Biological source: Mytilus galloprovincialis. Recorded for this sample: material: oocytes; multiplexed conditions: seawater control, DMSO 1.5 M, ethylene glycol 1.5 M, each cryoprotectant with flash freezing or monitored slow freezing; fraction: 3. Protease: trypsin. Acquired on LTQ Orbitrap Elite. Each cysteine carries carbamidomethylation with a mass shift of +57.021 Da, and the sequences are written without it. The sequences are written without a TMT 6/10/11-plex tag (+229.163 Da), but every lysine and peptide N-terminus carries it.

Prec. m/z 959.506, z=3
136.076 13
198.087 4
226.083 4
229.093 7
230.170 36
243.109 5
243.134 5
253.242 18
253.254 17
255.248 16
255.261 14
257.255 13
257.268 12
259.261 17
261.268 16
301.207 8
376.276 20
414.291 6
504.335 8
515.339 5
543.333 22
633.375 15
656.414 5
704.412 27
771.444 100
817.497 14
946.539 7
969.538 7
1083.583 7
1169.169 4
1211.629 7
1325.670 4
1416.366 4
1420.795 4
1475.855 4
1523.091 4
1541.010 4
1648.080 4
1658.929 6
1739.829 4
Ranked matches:
1. ALELDPTNQSYQNNLEIAEQK (99%)
PTMs: only the fixed ones
Explained intensity: 65%
Cleavages seen: 14 of 20
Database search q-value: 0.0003
Order not fixed by the main ion series: P6-T7, S10-L15
Fragment matches:
771.444  b5
230.170  whole tag
704.412  y4
543.333  b3
376.276  y1
633.375  y3
817.497  y5
136.076  immonium Y
301.207  b1
504.335  y2
969.538  b7
1083.583  b8
946.539  y6
1211.629  b9
229.093  int NN
414.291  b2
656.414  b4
243.109  int NQ
243.134  int LE
515.339  a3